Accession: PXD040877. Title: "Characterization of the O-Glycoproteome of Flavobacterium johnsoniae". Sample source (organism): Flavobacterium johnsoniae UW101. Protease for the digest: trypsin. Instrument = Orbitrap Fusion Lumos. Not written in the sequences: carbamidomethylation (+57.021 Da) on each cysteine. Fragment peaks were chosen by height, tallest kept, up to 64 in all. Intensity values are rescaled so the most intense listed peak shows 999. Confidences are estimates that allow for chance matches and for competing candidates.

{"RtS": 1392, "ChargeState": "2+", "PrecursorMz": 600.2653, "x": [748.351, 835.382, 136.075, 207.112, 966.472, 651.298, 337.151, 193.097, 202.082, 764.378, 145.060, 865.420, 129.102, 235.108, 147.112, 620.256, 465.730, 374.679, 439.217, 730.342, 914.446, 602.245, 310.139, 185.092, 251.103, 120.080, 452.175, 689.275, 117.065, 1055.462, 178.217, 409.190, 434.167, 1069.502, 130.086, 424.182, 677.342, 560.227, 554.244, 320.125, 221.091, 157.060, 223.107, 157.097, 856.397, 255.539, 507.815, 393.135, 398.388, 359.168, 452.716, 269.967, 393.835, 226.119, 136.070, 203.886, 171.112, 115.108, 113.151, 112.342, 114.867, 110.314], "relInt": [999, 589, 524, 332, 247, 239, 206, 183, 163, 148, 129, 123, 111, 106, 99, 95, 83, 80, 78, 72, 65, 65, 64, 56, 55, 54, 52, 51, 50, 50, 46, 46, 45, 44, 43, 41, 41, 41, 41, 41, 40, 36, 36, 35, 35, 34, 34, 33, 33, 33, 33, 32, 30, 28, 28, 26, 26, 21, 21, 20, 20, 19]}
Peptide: SGGYSPPDYEK
Assignment confidence: 99%
Modifications: none
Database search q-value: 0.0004
Species: Flavobacterium johnsoniae
Labelled peaks: 117.065 -> a2 | 129.102 -> y1-H2O | 130.086 -> y1-NH3 | 136.075 -> Y immonium | 145.060 -> b2 | 147.112 -> y1 | 157.097 -> SP-CO internal | 185.092 -> SP internal | 193.097 -> GY-CO internal | 202.082 -> b3 | 221.091 -> GY internal | 223.107 -> YS-CO internal | 251.103 -> YS internal | 310.139 -> PPD internal | 374.679 -> y6²⁺ | 409.190 -> y7-H2O²⁺ | 424.182 -> a5 | 434.167 -> b5-H2O | 439.217 -> y3 | 452.175 -> b5 | 554.244 -> y4 | 602.245 -> PPDYE internal | 651.298 -> y5 | 730.342 -> y6-H2O | 748.351 -> y6 | 835.382 -> y7 | 1055.462 -> y9